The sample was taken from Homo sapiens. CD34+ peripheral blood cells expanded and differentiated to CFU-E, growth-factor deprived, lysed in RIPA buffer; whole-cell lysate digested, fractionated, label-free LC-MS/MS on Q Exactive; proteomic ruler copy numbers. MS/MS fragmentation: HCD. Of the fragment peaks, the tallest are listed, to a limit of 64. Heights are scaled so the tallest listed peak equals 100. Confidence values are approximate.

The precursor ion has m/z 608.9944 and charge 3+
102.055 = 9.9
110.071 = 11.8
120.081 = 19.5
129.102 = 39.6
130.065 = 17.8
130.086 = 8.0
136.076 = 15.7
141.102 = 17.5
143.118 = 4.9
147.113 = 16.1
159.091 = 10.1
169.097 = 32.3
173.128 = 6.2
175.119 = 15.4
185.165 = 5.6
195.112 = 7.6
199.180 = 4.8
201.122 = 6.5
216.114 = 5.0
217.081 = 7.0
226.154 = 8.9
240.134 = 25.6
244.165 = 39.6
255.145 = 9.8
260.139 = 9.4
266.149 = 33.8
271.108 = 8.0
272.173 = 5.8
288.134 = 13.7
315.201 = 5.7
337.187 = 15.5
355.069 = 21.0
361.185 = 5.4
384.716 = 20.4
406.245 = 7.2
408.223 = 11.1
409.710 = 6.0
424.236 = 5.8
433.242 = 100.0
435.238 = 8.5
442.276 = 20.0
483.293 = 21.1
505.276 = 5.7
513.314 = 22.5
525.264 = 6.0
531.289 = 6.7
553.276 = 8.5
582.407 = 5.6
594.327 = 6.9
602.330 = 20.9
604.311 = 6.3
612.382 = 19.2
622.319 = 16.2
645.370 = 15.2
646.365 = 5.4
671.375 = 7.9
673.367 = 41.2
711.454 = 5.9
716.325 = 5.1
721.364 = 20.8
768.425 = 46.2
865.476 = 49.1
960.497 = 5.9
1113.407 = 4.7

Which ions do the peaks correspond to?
{"147.113": "y1", "244.165": "y2", "315.201": "y3", "483.293": "y5", "671.375": "y7", "768.425": "y8", "384.716": "y8++", "865.476": "y9", "433.242": "y9++", "288.134": "b2", "553.276": "b5", "721.364": "b7", "960.497": "b10", "129.102": "y1-H2O", "130.086": "y1-NH3", "226.154": "y2-H2O", "424.236": "y9-H2O++", "260.139": "a2", "240.134": "internal APA", "266.149": "internal PPA", "337.187": "internal PAPA", "408.223": "internal PAPAA", "505.276": "internal PAPAPA", "525.264": "internal PSTPAA", "531.289": "internal PPAPAP", "159.091": "immonium W"}

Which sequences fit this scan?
{"WTPPAPAPAAPPSTPAAPK": 0.99}

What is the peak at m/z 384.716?
The ion y8++ accounts for m/z 384.716: the last 8 residues (PSTPAAPK), charge 2+.